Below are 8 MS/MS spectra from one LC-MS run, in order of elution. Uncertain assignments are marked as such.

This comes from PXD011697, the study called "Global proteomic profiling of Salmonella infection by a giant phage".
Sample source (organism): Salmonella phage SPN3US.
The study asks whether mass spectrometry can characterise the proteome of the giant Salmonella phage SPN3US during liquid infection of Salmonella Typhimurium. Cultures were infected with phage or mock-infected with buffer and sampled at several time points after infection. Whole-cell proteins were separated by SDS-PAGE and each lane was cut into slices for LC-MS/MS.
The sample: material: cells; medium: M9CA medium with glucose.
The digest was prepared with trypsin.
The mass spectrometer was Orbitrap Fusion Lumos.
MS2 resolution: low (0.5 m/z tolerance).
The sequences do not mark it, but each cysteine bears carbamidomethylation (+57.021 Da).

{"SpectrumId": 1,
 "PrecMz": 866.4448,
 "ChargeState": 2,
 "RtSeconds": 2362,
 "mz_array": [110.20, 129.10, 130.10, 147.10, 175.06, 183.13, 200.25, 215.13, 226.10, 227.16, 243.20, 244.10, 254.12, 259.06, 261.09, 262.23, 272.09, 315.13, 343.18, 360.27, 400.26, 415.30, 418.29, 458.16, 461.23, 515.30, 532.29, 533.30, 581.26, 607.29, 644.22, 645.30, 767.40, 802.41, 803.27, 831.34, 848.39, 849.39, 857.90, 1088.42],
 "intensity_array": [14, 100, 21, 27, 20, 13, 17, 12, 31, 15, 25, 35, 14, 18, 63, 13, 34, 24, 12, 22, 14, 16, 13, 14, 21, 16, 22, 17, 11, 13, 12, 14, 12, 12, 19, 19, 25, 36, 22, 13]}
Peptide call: AKDE[Methyl]ADEKDAIATVNK, probability 80%
Annotated peaks: 129.10 -> y1-H2O+, 261.09 -> y2+, 244.10 -> y2-NH3+, 147.10 -> y1+, 243.20 -> y2-H2O+, 315.13 -> b3+, 532.29 -> y5+, 360.27 -> y3+, 461.23 -> y4+, 831.34 -> y8+, 200.25 -> b2+, 515.30 -> y5-NH3+, 645.30 -> y6+, 458.16 -> b4+, 1088.42 -> y10+, 183.13 -> b2-NH3+, 343.18 -> y3-NH3+, 644.22 -> b6+

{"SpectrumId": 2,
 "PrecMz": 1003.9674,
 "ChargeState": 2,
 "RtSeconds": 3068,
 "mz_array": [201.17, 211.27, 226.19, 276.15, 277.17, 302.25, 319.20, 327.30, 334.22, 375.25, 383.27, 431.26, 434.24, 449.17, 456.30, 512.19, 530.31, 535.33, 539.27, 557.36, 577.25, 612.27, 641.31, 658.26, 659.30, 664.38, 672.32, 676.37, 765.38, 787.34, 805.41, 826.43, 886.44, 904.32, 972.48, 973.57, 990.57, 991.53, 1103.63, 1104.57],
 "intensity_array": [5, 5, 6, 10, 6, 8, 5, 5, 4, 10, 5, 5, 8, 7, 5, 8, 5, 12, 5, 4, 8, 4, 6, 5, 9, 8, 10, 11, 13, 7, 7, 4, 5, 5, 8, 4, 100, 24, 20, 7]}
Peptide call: EVN[Deamidated]GEM[Oxidation]QVIPQTETDTAK, probability 90%; EVNGEM[Oxidation]Q[Deamidated]VIPQTETDTAK, probability 5%
These differ only in where the modification sits.
Modified residues: deamidation on N3 and oxidation on M6 | Share of listed intensity explained: 70% | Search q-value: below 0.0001
Annotated peaks, taking the likeliest candidate: 990.57 -> y9+, 991.53 -> y9+ M+1, 1103.63 -> y10+, 765.38 -> y7+, 535.33 -> y5+, 659.30 -> b6-H2O+, 972.48 -> y9-H2O+, 302.25 -> y3-NH3+, 512.19 -> b5-H2O+, 434.24 -> y4+, 664.38 -> y6+, 787.34 -> b7-H2O+, 805.41 -> b7+, 1104.57 -> y10+ M+1, 319.20 -> y3+, 211.27 -> b2-H2O+, 904.32 -> b8+, 383.27 -> b4-H2O+, 327.30 -> b3-NH3+, 530.31 -> b5+, 886.44 -> b8-H2O+

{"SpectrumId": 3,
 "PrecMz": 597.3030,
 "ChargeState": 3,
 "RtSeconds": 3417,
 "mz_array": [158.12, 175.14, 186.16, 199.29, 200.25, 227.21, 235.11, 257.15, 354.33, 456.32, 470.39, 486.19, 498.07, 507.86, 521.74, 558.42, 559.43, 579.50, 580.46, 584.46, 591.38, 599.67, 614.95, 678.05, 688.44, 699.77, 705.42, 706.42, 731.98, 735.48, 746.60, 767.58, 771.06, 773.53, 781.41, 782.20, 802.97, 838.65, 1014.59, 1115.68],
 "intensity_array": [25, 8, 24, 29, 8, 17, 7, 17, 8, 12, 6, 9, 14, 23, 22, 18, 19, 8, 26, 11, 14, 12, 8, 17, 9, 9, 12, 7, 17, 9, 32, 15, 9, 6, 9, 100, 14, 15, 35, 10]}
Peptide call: NAAASM[Oxidation]ITPW[Dioxidation]DKPAIR, probability 85%
Modified residues: oxidation on M6 and dioxidation on W10 | Share of listed intensity explained: 44% | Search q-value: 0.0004
Annotated peaks: 1014.59 -> y8+, 158.12 -> a2+ or y1-NH3+, 186.16 -> b2+, 507.86 -> y8++, 559.43 -> y15+++, 558.42 -> y9++, 257.15 -> b3+, 731.98 -> y12++, 767.58 -> y13++, 838.65 -> y15++, 802.97 -> y14++, 591.38 -> p-H2O+++, 456.32 -> y4+, 584.46 -> y5+, 1115.68 -> y9+, 688.44 -> y11++, 175.14 -> y1+, 614.95 -> y10++

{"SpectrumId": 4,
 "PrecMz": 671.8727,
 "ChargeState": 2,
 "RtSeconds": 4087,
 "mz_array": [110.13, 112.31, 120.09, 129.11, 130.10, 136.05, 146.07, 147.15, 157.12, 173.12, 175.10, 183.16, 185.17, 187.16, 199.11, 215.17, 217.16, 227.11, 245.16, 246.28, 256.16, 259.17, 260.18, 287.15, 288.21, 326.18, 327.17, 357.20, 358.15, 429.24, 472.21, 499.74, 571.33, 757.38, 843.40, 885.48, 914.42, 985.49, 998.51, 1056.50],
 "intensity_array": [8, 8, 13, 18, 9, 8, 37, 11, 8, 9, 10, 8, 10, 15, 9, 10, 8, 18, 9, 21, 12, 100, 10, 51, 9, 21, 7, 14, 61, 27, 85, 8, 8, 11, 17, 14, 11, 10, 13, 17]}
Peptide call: [Delta:H(2)C(2)]-LFAAAGQSVPEVK, probability 85%
Modified residues: an acetaldehyde adduct on the N-terminus | Share of listed intensity explained: 61% | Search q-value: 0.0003
Annotated peaks: 259.17 -> a2+, 472.21 -> y4+, 358.15 -> b3+, 287.15 -> b2+, 429.24 -> b4+, 246.28 -> y2+, 129.11 -> y1-H2O+, 1056.50 -> y11+, 843.40 -> y8+, 357.20 -> y3-H2O+, 120.09 -> imm. F, 914.42 -> y9+, 985.49 -> y10+, 571.33 -> y5+

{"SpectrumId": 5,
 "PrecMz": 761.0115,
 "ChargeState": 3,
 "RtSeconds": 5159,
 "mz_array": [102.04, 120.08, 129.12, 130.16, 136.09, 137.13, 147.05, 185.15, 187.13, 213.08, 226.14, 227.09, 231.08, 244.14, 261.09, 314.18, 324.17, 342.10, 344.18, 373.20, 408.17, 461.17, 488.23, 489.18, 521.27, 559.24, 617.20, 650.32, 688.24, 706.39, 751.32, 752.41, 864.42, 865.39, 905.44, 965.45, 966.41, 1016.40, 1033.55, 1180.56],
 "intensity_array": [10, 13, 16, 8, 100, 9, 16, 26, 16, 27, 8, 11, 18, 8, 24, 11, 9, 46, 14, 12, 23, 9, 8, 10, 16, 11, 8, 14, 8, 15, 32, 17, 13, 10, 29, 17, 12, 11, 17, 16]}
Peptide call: ETTNN[Deamidated]GQEDYYTITELFNK, probability 60%; ETTNNGQ[Deamidated]EDYYTITELFNK, probability 25%; ETTN[Deamidated]NGQEDYYTITELFNK, probability 10%
These differ only in where the modification sits.
Annotated peaks, taking the likeliest candidate: 136.09 -> imm. Y, 751.32 -> y6+, 213.08 -> b2-H2O+, 261.09 -> y2+, 408.17 -> y3+, 231.08 -> b2+, 965.45 -> y8+, 752.41 -> y6+ M+1, 129.12 -> y1-H2O+, 147.05 -> y1+, 521.27 -> y4+, 650.32 -> y5+, 120.08 -> imm. F, 864.42 -> y7+, 966.41 -> y8+ M+1, 314.18 -> b3-H2O+, 102.04 -> a1+, 244.14 -> y2-NH3+

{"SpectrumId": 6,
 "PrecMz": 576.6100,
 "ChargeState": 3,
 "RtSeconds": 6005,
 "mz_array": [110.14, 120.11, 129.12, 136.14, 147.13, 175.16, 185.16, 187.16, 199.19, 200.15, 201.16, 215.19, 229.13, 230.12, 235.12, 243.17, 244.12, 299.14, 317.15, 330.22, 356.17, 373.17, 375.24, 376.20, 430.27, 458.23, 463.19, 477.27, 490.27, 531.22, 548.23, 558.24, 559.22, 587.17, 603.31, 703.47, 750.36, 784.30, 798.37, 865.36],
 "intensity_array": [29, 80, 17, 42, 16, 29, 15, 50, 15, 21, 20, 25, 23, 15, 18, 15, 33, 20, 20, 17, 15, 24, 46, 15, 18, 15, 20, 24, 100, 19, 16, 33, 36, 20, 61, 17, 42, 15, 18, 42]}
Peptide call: DVDQQ[Deamidated]YLDFLDSLR, probability 75%; DVDQ[Deamidated]QYLDFLDSLR, probability 20%
These differ only in where the modification sits.
Annotated peaks, taking the likeliest candidate: 490.27 -> y4+, 120.11 -> imm. F, 603.31 -> y5+, 187.16 -> a2+, 375.24 -> y3+, 750.36 -> y6+ or b6+, 865.36 -> y7+, 136.14 -> imm. Y, 175.16 -> y1+, 215.19 -> b2+, 587.17 -> b5+, 330.22 -> b3+, 376.20 -> y3+ M+1, 458.23 -> b4+

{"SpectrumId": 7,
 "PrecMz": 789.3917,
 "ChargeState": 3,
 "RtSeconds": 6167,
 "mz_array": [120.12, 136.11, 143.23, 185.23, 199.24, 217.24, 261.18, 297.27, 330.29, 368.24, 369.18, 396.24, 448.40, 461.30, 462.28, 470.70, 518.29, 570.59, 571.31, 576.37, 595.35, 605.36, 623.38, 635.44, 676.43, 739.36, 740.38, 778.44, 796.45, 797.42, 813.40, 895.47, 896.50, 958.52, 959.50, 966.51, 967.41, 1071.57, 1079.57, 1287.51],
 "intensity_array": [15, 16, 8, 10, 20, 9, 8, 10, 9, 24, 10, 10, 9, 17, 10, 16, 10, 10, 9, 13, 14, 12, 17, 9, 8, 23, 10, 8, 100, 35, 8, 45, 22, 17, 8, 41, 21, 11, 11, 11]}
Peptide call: AGN[Ammonia-loss]GLGGLSTM[Oxidation]LSEIAVGYDNSLK, probability 65%
Annotated peaks: 796.45 -> y7+, 895.47 -> y8+, 966.51 -> y9+, 797.42 -> y7+ M+1, 368.24 -> a5+, 739.36 -> y6+, 896.50 -> y8+ M+1, 967.41 -> y9+ M+1, 958.52 -> b11+, 461.30 -> y4+, 623.38 -> b8+, 136.11 -> imm. Y, 595.35 -> a8+, 576.37 -> y5+, 605.36 -> b8-H2O+, 1287.51 -> b14+, 1079.57 -> y10+, 1071.57 -> b12+, 740.38 -> y6+ M+1, 396.24 -> b5+, 448.40 -> y8++, 330.29 -> y3-NH3+, 635.44 -> b14-H2O++, 778.44 -> y14++ or y7-H2O+, 959.50 -> b11+ M+1

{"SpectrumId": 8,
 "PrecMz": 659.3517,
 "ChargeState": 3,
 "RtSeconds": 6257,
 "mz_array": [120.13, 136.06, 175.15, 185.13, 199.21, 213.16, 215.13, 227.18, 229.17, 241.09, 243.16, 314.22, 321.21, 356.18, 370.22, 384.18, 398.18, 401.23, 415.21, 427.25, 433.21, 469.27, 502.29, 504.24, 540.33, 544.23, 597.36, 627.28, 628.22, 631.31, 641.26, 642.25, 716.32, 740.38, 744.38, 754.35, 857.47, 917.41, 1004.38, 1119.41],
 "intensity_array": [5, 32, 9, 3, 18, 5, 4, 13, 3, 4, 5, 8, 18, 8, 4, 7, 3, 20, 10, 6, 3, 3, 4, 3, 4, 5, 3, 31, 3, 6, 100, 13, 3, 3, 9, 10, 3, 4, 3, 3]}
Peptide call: IIELAGFLDSYIPE[Methyl]PER, probability 50%; IIELAGFLDSYIPEPE[Methyl]R, probability 40%
These differ only in where the modification sits.
Annotated peaks, taking the likeliest candidate: 641.26 -> y5+, 136.06 -> imm. Y, 401.23 -> y3+, 321.21 -> y5++, 199.21 -> a2+, 642.25 -> y5+ M+1, 227.18 -> b2+, 754.35 -> y6+, 744.38 -> b7+, 175.15 -> y1+, 356.18 -> b3+, 384.18 -> y3-NH3+, 120.13 -> imm. F, 544.23 -> y4+, 917.41 -> y7+, 540.33 -> b5+, 597.36 -> b6+, 1119.41 -> y9+, 469.27 -> b4+, 857.47 -> b8+, 1004.38 -> y8+